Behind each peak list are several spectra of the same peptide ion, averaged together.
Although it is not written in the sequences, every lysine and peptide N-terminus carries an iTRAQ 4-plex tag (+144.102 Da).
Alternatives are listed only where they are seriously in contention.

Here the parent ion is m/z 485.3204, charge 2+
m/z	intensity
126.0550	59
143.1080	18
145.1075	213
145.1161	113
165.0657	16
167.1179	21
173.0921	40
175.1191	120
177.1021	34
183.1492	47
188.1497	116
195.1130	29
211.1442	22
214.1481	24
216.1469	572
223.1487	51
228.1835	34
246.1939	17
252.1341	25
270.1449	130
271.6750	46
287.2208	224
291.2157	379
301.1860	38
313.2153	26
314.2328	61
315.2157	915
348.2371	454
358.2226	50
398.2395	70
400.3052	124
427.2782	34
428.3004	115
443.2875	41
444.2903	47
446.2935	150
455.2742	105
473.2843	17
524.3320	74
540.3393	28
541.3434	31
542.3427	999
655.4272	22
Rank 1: AVIPPGK
Conf.: confident
Other contenders: nothing close
PTMs: only the fixed ones
Formula: C40[13C]6H80N10[15N]2O10
Matched intensity: 77%
Backbone bonds with an ion: 5 of 6
Order taken from the database: none
Ions assigned:
145.11	tag ion
167.12	int. PP-28
183.15	int. IP-28
188.15	a_1
195.11	int. PP
211.14	int. IP
216.15	b_1
252.13	int. PPG
271.68	y_4^2
287.22	a_2
291.22	y_1
315.22	b_2
348.24	y_2
400.31	a_3
427.28	y_3-18
428.30	b_3
524.33	y_4-18
542.34	y_4
655.43	y_5

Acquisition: The sample analysed here came from Arabidopsis thaliana. How were the ions fragmented? By HCD.